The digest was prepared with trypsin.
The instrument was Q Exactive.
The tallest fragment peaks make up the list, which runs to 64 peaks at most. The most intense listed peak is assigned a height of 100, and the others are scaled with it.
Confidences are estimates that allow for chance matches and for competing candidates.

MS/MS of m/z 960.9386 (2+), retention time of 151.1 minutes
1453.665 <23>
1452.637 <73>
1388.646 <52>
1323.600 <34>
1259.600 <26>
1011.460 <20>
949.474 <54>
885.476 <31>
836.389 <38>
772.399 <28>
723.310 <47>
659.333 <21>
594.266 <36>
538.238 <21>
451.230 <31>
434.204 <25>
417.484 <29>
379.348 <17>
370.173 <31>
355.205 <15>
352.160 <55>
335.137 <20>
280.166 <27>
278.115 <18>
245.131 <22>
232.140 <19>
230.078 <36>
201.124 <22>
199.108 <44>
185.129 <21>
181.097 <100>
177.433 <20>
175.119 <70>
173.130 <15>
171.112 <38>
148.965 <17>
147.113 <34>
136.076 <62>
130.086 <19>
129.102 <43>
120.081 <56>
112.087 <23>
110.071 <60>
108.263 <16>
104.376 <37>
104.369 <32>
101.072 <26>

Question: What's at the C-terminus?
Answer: Residue: arginine (R).

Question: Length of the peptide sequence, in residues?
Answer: Residues: 18.

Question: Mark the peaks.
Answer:
m/z 175.119: y1
m/z 232.140: y2
m/z 594.266: y6
m/z 723.310: y7
m/z 836.389: y8
m/z 949.474: y9
m/z 1323.600: y12
m/z 1452.637: y13
m/z 370.173: b4
m/z 885.476: y9-CH4SO
m/z 1259.600: y12-CH4SO
m/z 1388.646: y13-CH4SO
m/z 352.160: b4-H2O
m/z 451.230: b5-H2O
m/z 1453.665: b14-H2O
m/z 112.087: immonium R-NH3

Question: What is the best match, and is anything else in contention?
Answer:
  GNPTVEC(+57.02)DVLLESGAM(+15.99)GR (0.99)

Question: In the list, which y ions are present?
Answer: y1, y2, y6, y7, y8, y9, y12 and y13.